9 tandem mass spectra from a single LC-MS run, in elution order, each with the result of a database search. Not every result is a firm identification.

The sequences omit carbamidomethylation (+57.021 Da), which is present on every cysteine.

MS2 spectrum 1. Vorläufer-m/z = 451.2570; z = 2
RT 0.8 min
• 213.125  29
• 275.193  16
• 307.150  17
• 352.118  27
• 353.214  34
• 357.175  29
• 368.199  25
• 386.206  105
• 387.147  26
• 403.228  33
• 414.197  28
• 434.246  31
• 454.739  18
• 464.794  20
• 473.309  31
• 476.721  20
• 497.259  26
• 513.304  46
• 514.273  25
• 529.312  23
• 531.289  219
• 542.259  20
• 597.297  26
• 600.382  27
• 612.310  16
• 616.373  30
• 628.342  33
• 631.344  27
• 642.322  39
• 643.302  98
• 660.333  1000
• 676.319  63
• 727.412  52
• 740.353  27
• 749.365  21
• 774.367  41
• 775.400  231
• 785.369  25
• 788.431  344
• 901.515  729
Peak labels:
403.228 y3 +EVR
531.289 y4 +Q
660.333 y5 +E
788.431 y6 +K
628.342 b5
727.412 b6 +V
386.206 y3-NH3
642.322 y5-H2O
643.302 y5-NH3
353.214 b3-H2O
901.515 precursor
Proposed peptides:
#1 LKEQEVR [98%]
Molecular formula: C38H68N12O13; Error: -3.8 ppm

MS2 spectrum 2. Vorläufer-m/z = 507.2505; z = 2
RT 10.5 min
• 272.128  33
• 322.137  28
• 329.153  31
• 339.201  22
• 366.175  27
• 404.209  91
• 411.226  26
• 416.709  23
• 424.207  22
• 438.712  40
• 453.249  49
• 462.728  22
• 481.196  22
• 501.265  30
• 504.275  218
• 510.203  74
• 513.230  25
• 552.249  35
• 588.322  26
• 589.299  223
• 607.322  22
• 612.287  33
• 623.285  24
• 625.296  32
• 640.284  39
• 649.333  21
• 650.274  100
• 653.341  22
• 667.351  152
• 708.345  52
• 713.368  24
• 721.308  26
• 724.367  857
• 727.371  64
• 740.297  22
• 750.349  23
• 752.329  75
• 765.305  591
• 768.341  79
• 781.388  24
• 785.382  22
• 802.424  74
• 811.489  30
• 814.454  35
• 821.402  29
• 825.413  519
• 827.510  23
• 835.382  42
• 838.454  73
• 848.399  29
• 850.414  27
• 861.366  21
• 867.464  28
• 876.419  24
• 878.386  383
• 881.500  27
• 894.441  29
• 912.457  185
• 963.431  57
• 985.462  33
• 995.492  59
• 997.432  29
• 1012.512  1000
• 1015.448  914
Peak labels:
504.275 y4
667.351 y5 +Y
724.367 y6 +G
825.413 y7 +T
912.457 y8 +S
649.333 y5-H2O
404.209 y7-H2O++
894.441 y8-H2O
272.128 b3-H2O
329.153 b4-H2O
Proposed peptides:
#1 TSTGYTLDR [95%]
Molecular formula: C42H68N12O17; Error: +3.9 ppm

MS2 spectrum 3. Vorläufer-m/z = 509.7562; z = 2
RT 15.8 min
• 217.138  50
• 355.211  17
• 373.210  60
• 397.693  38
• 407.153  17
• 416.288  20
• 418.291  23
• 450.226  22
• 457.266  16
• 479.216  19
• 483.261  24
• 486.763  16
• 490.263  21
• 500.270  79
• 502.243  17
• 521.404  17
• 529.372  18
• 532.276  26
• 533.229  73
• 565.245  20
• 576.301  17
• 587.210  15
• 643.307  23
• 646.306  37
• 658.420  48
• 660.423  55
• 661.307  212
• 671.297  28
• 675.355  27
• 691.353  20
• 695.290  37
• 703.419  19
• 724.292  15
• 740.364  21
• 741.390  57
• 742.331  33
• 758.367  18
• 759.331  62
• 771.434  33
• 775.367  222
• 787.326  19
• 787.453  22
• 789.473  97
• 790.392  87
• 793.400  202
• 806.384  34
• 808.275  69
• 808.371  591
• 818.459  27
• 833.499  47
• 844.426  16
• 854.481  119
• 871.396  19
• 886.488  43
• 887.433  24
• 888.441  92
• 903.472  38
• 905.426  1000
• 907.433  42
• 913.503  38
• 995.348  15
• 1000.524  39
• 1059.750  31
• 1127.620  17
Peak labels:
373.210 y3 +PEK
661.307 y5 +CQ
808.371 y6 +F
905.426 y7 +P
646.306 b5
483.261 y4-H2O
Proposed peptides:
#1 LPFCQPEK [60%]
#2 another sequence or form [40%]

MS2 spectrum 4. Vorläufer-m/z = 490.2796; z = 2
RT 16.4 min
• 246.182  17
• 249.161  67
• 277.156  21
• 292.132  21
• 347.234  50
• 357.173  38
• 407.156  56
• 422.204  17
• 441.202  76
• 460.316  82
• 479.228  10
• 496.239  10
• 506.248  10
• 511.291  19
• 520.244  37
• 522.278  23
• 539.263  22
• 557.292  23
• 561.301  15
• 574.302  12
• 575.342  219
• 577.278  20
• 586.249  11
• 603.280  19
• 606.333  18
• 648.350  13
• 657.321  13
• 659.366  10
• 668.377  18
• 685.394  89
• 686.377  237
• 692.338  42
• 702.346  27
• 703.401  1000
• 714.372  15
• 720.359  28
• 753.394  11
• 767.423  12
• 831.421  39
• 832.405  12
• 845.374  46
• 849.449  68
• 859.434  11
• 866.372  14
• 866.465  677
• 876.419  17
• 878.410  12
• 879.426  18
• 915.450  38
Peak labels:
246.182 y2 +VK
347.234 y3 +T
460.316 y4 +I
575.342 y5 +D
703.401 y6 +Q
866.465 y7 +Y
277.156 b2 +LY
520.244 b4 +QD
685.394 y6-H2O
686.377 y6-NH3
249.161 a2
292.132 internal YQ
407.156 internal YQD
Proposed peptides:
#1 LYQDITVK [98%]
Molecular formula: C45H74N10O14; Error: +6.2 ppm

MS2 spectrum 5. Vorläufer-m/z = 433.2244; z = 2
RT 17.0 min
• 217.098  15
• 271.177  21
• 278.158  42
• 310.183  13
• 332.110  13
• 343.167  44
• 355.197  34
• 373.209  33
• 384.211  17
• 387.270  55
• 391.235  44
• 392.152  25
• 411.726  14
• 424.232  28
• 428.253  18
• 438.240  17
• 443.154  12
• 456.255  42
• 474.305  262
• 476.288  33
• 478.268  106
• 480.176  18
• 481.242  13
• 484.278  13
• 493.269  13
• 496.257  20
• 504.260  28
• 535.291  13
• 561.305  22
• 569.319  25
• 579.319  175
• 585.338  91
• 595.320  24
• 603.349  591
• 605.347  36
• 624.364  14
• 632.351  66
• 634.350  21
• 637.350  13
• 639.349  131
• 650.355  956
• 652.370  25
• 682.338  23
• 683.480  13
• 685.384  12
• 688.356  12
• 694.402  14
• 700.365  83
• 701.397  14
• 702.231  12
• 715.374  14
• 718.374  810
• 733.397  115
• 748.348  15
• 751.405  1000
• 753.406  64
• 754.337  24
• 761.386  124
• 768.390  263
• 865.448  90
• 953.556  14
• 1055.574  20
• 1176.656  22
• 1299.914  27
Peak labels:
387.270 y3 +VIR
474.305 y4 +S
603.349 y5 +E
718.374 y6 +D
392.152 b3 +FDE
271.177 y2-NH3
585.338 y5-H2O
700.365 y6-H2O
865.448 precursor
332.110 internal DES
Proposed peptides:
#1 FDESVIR [85%]
#2 another sequence or form [15%]
Molecular formula: C38H60N10O13; Error: +0.1 ppm

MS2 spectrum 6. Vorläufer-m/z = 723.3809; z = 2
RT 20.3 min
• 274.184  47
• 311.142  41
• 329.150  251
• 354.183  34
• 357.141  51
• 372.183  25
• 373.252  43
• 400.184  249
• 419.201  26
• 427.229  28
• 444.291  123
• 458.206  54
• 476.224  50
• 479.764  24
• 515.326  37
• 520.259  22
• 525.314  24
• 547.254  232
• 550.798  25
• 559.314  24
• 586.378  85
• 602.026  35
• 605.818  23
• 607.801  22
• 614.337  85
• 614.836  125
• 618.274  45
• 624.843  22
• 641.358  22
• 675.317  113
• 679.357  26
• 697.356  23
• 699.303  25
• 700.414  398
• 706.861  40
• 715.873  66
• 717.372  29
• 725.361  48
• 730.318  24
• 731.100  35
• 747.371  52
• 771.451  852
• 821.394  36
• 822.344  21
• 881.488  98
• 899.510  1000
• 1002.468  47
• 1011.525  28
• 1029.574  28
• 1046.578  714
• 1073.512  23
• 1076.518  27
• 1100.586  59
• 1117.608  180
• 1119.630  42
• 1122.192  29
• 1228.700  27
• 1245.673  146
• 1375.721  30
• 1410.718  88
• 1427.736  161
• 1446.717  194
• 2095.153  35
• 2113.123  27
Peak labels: no assignments
Proposed peptides: no reliable match

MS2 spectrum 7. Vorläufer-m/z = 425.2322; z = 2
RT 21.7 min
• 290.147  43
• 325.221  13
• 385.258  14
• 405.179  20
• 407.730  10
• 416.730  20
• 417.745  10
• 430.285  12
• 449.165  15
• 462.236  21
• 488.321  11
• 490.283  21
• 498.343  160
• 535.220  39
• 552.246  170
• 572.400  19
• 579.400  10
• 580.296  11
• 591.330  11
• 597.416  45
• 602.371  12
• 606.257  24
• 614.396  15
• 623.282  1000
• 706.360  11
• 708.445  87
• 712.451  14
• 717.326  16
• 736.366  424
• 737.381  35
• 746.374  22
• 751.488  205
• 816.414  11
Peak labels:
290.147 y2 +DR
405.179 y3 +D
552.246 y4 +F
623.282 y5 +A
736.366 y6 +L
535.220 y4-NH3
606.257 y5-NH3
Proposed peptides:
#1 LLAFDDR [95%]
Molecular formula: C38H60N10O12; Error: +12.5 ppm

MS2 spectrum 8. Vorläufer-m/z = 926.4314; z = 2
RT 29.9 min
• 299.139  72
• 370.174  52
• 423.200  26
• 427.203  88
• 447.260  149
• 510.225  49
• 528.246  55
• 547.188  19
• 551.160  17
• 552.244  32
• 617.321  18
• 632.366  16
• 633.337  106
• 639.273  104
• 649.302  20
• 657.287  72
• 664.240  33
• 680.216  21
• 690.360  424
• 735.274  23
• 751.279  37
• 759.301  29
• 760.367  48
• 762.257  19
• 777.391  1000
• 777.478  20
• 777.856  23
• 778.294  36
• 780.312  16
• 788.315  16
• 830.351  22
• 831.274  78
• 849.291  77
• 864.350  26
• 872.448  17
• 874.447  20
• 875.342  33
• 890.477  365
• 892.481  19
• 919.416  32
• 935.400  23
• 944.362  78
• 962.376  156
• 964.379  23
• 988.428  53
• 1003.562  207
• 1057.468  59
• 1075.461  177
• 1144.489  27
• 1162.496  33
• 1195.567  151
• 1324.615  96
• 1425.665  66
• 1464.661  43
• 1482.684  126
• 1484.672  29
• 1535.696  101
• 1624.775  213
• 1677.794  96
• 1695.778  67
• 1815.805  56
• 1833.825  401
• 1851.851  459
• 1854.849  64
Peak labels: no assignments
Proposed peptides: unidentified

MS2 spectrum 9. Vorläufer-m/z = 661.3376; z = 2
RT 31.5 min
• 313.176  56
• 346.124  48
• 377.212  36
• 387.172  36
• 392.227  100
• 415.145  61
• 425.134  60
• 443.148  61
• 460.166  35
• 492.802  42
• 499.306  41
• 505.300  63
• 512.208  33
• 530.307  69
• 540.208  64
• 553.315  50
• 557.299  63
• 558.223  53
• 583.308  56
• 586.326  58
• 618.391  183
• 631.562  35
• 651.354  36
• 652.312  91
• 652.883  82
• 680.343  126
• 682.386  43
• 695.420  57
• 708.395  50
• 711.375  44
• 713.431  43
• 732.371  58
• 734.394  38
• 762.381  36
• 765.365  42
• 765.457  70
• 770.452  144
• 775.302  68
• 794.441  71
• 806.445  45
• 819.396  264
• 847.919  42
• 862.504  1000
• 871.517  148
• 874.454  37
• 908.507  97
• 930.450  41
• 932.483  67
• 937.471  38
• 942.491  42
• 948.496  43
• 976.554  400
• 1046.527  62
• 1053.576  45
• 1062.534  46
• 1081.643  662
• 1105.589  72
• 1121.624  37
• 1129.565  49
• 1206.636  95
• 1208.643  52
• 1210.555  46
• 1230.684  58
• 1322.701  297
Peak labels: no assignments
Proposed peptides: no reliable match

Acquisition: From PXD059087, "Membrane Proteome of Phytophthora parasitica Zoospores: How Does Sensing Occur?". Source species: Phytophthora nicotianae. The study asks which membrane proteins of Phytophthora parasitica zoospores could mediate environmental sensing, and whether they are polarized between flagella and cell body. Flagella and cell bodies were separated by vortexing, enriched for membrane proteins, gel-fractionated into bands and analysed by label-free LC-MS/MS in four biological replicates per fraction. The sample: material: zoospore flagella membrane fraction; time: zoospore stage; medium: V8 liquid medium, then 2% water agar for 7 days, zoospores released in water; extract: membrane-enriched (Mem-PER), SDS-PAGE gel band in-gel tryptic digest. Protein digestion was performed with trypsin. The instrument was timsTOF Pro.